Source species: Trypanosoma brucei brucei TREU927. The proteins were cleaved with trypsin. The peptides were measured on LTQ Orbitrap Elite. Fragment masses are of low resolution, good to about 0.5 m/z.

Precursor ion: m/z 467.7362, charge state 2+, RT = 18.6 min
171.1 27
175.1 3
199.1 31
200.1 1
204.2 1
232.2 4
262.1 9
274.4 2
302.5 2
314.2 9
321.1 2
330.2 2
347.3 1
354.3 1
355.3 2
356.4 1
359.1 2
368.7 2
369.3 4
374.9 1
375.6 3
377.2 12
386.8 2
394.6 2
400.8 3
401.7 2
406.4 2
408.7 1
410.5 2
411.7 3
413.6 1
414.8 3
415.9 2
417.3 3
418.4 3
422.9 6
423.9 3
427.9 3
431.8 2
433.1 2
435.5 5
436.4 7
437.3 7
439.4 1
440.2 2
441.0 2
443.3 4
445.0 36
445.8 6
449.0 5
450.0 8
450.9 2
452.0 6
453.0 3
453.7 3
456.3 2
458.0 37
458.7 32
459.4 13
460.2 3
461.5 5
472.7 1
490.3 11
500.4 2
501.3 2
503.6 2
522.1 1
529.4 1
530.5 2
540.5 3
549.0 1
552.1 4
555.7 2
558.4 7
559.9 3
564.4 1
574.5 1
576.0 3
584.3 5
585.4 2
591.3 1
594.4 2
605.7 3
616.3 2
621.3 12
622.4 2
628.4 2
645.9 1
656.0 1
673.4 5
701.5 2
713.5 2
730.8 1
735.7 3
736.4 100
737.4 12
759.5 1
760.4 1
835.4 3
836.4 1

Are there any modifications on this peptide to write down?
No modifications to list.

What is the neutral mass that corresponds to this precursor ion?
933.458 Da = 2 × (m/z − 1.00728).

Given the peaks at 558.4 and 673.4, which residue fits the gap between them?
The interval measures 115.0 and matches aspartate (D), residue mass 115.0.

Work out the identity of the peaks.
a2 171.1
y1 175.1
b2 199.1
y2 262.1
b3 314.2
y3 377.2
p-18^2 458.7
y4 490.3
b5 558.4
y5 621.3
y5 13C 622.4
b6 673.4
y6 736.4
y6 13C 737.4
y7 835.4
y7 13C 836.4

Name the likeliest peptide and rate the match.
1) VVDMLDSR: 99%

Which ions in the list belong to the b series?
b2, b3, b5 and b6.

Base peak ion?
m/z 736.4 is assigned as y6, that is, the last 6 residues (DMLDSR), charge 1+.